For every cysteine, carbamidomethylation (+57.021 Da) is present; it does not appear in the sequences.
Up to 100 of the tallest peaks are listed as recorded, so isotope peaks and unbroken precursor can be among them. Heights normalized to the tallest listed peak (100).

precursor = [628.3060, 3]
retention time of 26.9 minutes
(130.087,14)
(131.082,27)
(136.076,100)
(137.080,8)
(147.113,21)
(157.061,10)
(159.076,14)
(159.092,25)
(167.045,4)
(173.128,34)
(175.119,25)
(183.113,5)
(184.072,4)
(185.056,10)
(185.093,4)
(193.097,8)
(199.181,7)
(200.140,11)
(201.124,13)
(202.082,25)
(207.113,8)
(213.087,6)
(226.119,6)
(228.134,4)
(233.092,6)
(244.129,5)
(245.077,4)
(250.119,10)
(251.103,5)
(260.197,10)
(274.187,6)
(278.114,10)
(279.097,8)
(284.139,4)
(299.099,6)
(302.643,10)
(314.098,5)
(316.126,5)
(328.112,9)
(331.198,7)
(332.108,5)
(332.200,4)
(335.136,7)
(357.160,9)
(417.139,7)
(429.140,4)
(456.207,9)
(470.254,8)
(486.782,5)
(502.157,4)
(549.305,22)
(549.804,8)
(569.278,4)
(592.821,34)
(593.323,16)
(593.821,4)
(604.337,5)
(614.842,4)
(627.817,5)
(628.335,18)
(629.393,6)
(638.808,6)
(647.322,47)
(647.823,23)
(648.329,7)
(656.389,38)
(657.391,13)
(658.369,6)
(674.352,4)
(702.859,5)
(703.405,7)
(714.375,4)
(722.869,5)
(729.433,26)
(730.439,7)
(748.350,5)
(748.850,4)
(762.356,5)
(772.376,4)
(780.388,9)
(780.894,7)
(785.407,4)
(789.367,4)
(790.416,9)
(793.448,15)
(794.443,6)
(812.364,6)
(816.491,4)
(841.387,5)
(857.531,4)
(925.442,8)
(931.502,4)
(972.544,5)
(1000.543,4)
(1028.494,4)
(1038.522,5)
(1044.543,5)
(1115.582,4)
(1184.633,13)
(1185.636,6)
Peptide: SNNYGYPDDKPCVILK (99%)
Elemental formula: C83H127N21O27S
Calculated mass: 1881.8931 Da
Precursor mass error: +1.6 ppm
Backbone bonds with an ion: 10 of 15
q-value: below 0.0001
Stretches of unproven order: S1-N2, P7-D8, P11-I14
Matched peaks: 130.09 y1-NH3; 136.08 Imm-Y; 137.08 Imm-Y 13C; 147.11 y1; 184.07 b2-H2O; 185.06 b2-NH3; 202.08 b2; 260.20 y2; 299.10 b3-NH3; 316.13 b3; 328.11 int PDD; 335.14 int NYG; 357.16 int PCV; 456.21 int PDDK; 486.78 y8++; 592.82 y10++; 593.32 y10++ 13C; 593.82 y10++ 13C2; 674.35 y11++; 702.86 y12++; 729.43 y6; 730.44 y6 13C; 812.36 b14++; 857.53 y7; 1184.63 y10; 1185.64 y10 13C

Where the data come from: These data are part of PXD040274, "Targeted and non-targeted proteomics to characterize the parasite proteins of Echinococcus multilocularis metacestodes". Sample: Echinococcus multilocularis. The study characterises the proteome of in vitro grown Echinococcus multilocularis metacestodes, comparing vesicle tissue, vesicle fluid and conditioned culture medium, plus vesicle fluid from infected mice, and uses targeted proteomics to follow uptake of HA-tagged antigen B subunits. Sample details: material: metacestode vesicle tissue; method: nanoLC C18, Q Exactive, data-dependent label-free. The digest was prepared with trypsin. Fragmentation | HCD.